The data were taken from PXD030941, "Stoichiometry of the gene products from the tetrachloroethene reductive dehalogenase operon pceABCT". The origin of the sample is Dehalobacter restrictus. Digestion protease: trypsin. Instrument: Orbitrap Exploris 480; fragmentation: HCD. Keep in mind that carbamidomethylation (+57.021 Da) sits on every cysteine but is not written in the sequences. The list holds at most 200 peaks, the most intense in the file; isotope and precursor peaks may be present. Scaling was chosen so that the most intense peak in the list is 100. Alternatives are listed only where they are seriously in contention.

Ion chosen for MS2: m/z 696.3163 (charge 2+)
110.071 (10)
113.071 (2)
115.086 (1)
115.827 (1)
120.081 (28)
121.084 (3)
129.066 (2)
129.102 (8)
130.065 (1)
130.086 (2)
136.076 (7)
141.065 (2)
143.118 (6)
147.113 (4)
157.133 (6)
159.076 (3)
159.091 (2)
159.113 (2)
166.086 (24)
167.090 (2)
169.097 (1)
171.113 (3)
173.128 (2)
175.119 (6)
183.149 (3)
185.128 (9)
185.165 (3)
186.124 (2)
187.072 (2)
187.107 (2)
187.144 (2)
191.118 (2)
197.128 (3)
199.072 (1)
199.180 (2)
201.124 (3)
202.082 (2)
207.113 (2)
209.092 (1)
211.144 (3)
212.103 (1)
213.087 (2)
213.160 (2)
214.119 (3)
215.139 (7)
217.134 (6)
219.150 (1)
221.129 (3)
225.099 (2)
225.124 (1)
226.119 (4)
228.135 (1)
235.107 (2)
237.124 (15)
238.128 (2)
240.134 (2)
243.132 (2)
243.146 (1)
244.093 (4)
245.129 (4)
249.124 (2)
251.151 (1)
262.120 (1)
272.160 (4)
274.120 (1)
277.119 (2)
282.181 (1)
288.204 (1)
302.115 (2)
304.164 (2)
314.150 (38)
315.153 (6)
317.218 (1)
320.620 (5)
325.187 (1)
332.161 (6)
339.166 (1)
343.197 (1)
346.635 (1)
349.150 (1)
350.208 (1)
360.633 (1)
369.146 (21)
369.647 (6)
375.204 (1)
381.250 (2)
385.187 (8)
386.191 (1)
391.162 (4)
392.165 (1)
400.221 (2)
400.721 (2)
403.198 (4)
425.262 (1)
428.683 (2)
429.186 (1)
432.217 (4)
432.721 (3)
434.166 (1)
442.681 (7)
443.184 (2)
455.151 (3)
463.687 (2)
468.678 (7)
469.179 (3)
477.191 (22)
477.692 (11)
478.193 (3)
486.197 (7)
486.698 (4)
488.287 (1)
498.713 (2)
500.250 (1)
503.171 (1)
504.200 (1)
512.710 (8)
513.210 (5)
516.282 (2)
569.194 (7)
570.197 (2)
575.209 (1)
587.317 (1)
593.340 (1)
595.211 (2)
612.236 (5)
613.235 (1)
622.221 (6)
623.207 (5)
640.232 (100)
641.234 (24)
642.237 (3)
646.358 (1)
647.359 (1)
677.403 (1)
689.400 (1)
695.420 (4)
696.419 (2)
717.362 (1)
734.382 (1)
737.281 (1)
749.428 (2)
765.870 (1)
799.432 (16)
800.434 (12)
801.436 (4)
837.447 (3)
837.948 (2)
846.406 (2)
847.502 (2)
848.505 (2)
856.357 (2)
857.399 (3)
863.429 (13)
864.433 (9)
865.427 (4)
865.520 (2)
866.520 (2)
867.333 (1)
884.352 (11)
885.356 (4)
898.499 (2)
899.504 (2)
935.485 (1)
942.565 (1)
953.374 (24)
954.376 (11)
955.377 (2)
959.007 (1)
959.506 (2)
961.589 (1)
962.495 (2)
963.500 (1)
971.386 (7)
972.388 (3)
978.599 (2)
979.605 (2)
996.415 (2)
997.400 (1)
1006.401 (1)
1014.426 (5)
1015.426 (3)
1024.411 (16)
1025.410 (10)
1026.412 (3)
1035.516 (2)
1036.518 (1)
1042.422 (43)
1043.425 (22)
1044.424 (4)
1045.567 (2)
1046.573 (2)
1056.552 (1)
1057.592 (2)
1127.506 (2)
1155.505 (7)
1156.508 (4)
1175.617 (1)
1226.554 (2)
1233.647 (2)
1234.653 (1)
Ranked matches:
  HSDDNAPFSALAF 0.99
Modified residues: none | Explained intensity: 67% | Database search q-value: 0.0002 | Source protein: Elongation factor G (fusA, A0A857DG05) | Protein positions: 301-313 | Neutral mass: 1390.618 Da | Residues the ladder does not order: H1-S2
Matched peaks: 640.232 b6; 1042.422 b10; 314.150 internal-PFS-H2O; 120.081 imm F; 953.374 b9-H2O; 641.234 b6 M+1; 166.086 y1; 1043.425 b10 M+1; 477.191 b9-H2O++; 369.146 b7++; 1024.411 b10-H2O; 237.124 y2; 884.352 b8; 477.692 b9-H2O++ M+1; 954.376 b9-H2O M+1; 1025.410 b10-H2O M+1; 110.071 imm H; 185.128 internal-AL; 512.710 b10-H2O++; 486.197 b9++; 569.194 b5; 971.386 b9; 442.681 b8++; 1155.505 b11; 332.161 internal-PFS; 217.134 internal-PF-CO; 369.647 b7++ M+1; 157.133 internal-AL-CO; 315.153 internal-PFS-H2O M+1; 622.221 b6-H2O; 612.236 a6; 513.210 b10-H2O++ M+1; 1014.426 a10; 623.207 b6-NH3; 320.620 b6++; 1156.508 b11 M+1; 486.698 b9++ M+1; 245.129 internal-PF; 885.356 b8 M+1; 1044.424 b10 M+2; 403.198 internal-APFS; 272.160 internal-SAL; 972.388 b9 M+1; 478.193 b9-H2O++ M+2; 159.076 internal-SA; 642.237 b6 M+2; 121.084 imm F M+1; 1015.426 a10 M+1; 1026.412 b10-H2O M+2; 455.151 b4; 955.377 b9-H2O M+2; 1127.506 a11; 856.357 a8; 443.184 b8++ M+1; 516.282 internal-PFSAL; 1226.554 b12; 141.065 internal-SA-H2O; 238.128 y2 M+1; 235.107 internal-FS; 225.099 b2; 207.113 internal-FS-CO; 570.197 b5 M+1; 167.090 y1 M+1; 613.235 a6 M+1; 343.197 internal-SALA; 587.317 internal-PFSALA; 360.633 b7-NH3++; 737.281 b7; 734.382 y7-H2O; 169.097 internal-AP; 434.166 b8-NH3++; 867.333 b8-NH3; 350.208 y3